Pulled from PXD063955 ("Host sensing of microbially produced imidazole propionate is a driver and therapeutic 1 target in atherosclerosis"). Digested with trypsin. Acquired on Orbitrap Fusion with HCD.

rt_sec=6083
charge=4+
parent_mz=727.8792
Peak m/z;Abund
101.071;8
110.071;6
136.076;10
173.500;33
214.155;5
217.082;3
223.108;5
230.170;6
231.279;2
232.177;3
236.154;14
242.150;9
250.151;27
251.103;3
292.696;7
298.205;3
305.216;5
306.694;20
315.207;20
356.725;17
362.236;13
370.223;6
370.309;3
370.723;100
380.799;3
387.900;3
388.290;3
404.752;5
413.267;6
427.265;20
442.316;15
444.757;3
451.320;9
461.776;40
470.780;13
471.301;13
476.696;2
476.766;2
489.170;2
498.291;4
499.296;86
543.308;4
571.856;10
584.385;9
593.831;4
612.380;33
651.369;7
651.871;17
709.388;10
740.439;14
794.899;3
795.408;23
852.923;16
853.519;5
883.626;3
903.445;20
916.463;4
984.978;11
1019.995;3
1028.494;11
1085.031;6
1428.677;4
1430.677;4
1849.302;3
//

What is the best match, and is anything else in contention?
1. [TMTpro]-GHIQLSYTDGDDC[Carbamidomethyl]GSDK[TMTpro]K[TMTpro] | 99%

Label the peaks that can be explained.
{"101.071": "imm. Q", "110.071": "imm. H", "136.076": "imm. Y", "214.155": "internal IQ-CO", "217.082": "internal TD", "223.108": "internal SY-CO", "242.150": "internal IQ", "250.151": "b(2)²⁺", "251.103": "internal SY", "305.216": "tag ion", "306.694": "b(3)²⁺", "362.236": "b(1)", "370.723": "b(4)²⁺", "427.265": "b(5)²⁺", "442.316": "y(2)²⁺", "451.320": "y(1)", "461.776": "b(6)-H2O²⁺", "470.780": "b(6)²⁺", "471.301": "a(2)", "499.296": "b(2)", "543.308": "b(7)-H2O²⁺", "571.856": "y(5)²⁺", "584.385": "a(3)", "593.831": "b(8)-H2O²⁺", "612.380": "b(3)", "651.871": "y(6)²⁺", "709.388": "y(7)²⁺", "740.439": "b(4)", "795.408": "y(9)²⁺", "852.923": "y(10)²⁺", "853.519": "b(5)", "883.626": "y(2)", "903.445": "y(11)²⁺", "984.978": "y(12)²⁺", "1028.494": "y(13)²⁺", "1085.031": "y(14)²⁺"}